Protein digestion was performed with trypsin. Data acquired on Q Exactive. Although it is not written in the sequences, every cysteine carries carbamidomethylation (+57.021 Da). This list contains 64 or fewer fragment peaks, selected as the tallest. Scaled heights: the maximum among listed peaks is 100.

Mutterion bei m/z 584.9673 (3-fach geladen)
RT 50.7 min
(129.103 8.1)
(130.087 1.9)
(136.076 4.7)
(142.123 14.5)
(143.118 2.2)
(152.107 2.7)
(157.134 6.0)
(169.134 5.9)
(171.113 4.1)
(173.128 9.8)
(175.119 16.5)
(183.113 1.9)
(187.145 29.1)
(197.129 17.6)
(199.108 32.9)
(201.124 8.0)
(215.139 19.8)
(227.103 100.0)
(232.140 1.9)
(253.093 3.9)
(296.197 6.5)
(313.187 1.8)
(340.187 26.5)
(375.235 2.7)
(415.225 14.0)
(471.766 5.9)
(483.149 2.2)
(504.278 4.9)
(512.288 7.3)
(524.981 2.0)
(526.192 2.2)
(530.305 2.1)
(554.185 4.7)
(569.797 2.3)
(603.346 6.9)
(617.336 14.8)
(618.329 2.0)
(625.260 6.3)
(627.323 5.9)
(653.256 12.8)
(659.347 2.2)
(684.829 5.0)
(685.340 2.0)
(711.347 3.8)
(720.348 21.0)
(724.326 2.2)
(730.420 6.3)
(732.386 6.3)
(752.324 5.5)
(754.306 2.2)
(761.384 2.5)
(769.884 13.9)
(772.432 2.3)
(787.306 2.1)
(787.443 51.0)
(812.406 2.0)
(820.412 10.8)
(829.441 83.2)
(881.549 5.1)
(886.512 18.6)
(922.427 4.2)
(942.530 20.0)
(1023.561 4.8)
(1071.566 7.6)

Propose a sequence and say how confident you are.
1) ITVADDDHVGLSNLQR	confident, 99%

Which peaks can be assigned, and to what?
y1 175.119
y4 530.305
y5 617.336
y6 730.420
y7 787.443
y8 886.512
y9 1023.561
y9^2 512.288
y10^2 569.797
y11^2 627.323
y12^2 684.829
y13^2 720.348
y14^2 769.884
y15^2 820.412
b2 215.139
y13-H2O^2 711.347
b2-H2O 197.129
b3-H2O 296.197
a2 187.145
internal DDDH 483.149
Further peaks fit a co-eluting peptide: PELPEVETVR, charge 2, m/z 584.81; its peaks: b2 227.103, b3 340.187, y3 375.235, y4 504.278, y5 603.346, y6 732.386, y7 829.441, y8 942.530, y9 1071.566